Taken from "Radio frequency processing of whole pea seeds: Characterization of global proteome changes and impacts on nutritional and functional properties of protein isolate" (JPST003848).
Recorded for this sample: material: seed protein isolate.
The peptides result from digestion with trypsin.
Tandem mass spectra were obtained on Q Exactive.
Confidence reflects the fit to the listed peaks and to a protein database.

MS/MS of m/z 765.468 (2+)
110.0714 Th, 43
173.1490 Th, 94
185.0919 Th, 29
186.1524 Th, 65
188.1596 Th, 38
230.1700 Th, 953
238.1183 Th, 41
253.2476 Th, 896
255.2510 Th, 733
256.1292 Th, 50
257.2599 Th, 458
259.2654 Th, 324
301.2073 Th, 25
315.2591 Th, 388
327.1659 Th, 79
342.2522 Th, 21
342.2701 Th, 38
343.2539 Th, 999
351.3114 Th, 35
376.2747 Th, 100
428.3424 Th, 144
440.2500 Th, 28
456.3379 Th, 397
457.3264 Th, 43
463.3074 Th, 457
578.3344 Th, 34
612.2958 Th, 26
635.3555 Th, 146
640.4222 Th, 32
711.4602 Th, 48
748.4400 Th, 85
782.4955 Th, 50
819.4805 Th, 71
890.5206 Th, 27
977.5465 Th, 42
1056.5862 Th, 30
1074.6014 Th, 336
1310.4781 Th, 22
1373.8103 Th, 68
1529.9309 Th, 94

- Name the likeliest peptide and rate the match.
  [+229.1629]-LIPSAALGDSK[+229.1629] (confidence 0.99)

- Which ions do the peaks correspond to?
  343.2539  b1
230.1700  whole tag
463.3074  y2
456.3379  b2
315.2591  a1
1074.6014  y9
635.3555  y4
428.3424  a2
376.2747  y1
1529.9309  precursor
748.4400  y5
327.1659  internal PSAA
819.4805  y6
782.4955  b6
256.1292  internal PSA
711.4602  b5
977.5465  y8
238.1183  internal PSA-H2O
578.3344  y3
640.4222  b4
1056.5862  y9-H2O
185.0919  internal PS
440.2500  internal PSAAL
890.5206  y7

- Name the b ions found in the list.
  b1, b2, b4, b5 and b6.